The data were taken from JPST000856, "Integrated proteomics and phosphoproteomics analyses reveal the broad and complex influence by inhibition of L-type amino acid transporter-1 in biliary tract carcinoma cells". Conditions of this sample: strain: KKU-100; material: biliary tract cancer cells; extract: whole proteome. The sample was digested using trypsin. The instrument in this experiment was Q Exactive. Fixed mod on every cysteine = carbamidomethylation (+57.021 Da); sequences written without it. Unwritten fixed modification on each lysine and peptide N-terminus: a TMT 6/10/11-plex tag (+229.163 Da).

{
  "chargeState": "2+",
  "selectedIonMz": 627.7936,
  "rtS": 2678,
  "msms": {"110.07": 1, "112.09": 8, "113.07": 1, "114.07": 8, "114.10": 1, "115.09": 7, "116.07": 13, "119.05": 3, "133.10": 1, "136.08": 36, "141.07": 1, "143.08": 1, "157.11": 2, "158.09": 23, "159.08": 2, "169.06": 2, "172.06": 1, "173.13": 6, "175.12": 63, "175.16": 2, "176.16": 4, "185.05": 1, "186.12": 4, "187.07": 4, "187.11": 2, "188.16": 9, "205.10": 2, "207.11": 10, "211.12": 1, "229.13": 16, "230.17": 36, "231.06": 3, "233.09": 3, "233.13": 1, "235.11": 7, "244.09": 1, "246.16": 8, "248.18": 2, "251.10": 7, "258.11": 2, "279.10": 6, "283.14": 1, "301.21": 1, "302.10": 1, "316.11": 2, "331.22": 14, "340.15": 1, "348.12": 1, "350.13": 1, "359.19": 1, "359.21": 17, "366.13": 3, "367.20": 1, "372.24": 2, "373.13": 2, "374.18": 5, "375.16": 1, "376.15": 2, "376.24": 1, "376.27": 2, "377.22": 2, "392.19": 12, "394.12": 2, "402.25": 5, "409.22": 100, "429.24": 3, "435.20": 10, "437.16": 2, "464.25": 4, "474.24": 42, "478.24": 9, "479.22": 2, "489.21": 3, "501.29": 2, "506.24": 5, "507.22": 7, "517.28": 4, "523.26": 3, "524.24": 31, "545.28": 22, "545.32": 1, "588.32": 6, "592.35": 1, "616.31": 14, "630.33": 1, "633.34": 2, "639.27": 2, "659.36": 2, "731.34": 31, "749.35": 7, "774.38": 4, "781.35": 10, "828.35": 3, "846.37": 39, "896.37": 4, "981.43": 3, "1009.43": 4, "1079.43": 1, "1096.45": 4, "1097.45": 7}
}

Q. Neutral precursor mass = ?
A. 1253.573 Da = 2 × (m/z − 1.00728).

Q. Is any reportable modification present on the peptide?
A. Yes, it carries deamidation on N5 and deamidation on N6.

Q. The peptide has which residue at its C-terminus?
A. R (arginine).

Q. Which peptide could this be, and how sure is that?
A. EDAAN[Deamidated]N[Deamidated]YAR [99%]

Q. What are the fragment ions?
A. 112.09 is immonium R-17 | 115.09 is internal AA-28 | 136.08 is immonium Y | 143.08 is internal AA | 157.11 is y1-18 | 158.09 is y1-17 | 159.08 is internal DA-28 | 175.12 is y1 | 187.07 is internal DA | 207.11 is internal YA-28 | 229.13 is y2-17 | 230.17 is intact tag | 231.06 is internal N[Deamidated]N[Deamidated] | 235.11 is internal YA | 246.16 is y2 | 251.10 is internal N[Deamidated]Y-28 | 258.11 is internal DAA | 279.10 is internal N[Deamidated]Y | 302.10 is internal AN[Deamidated]N[Deamidated] | 331.22 is a1 | 350.13 is internal N[Deamidated]YA | 359.21 is b1 | 373.13 is internal DAAN[Deamidated] | 392.19 is y3-17 | 394.12 is internal N[Deamidated]N[Deamidated]Y | 409.22 is y3 | 474.24 is b2 | 506.24 is y4-18 | 507.22 is y4-17 | 517.28 is a3 | 524.24 is y4 | 545.28 is b3 | 588.32 is a4 | 616.31 is b4 | 639.27 is y5 | 731.34 is b5 | 781.35 is y7 | 828.35 is b6-18 | 846.37 is b6 | 896.37 is y8 | 981.43 is a7 | 1009.43 is b7

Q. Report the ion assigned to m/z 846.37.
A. m/z 846.37 is due to b6, that is, the first 6 residues (EDAANN), charge 1+.